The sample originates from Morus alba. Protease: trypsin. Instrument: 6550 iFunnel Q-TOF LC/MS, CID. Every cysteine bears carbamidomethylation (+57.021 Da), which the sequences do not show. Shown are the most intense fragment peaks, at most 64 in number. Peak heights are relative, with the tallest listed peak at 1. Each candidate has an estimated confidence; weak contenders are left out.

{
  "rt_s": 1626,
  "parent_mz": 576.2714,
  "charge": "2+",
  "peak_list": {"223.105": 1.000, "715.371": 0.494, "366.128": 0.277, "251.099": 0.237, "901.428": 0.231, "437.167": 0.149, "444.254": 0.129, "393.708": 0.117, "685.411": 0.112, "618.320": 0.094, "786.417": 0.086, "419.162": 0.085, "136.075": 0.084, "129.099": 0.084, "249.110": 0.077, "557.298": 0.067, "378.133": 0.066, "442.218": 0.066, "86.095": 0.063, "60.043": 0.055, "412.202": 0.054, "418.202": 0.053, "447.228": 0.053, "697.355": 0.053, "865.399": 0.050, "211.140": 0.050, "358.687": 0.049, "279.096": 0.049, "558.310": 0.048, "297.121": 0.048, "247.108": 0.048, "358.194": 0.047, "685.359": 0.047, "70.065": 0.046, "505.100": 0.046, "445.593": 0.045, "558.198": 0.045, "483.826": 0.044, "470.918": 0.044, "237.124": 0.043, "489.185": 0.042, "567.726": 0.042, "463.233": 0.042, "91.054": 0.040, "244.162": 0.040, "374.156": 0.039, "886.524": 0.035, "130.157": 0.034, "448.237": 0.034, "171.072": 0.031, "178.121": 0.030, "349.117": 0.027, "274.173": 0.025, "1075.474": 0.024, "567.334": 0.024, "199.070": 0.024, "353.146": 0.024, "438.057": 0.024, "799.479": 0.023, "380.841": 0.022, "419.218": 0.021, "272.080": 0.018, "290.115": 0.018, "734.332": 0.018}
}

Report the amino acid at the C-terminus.
It is arginine (R).

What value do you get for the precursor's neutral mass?
In daltons, 1150.528, from (m/z − 1.00728) × 2.

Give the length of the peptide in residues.
It has 10 residues.

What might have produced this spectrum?
SYDAPSINER
Confidence: 98%
Runners-up: none found

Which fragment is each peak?
y3 418.202; y5 618.320; y6 715.371; y6²⁺ 358.194; y7 786.417; y7²⁺ 393.708; y8 901.428; b2 251.099; b3 366.128; b4 437.167; b7 734.332; y6-H2O 697.355; y8-H2O²⁺ 442.218; b4-H2O 419.162; a2 223.105; internal-YD 279.096; imm. P 70.065; imm. L/I 86.095; imm. Y 136.075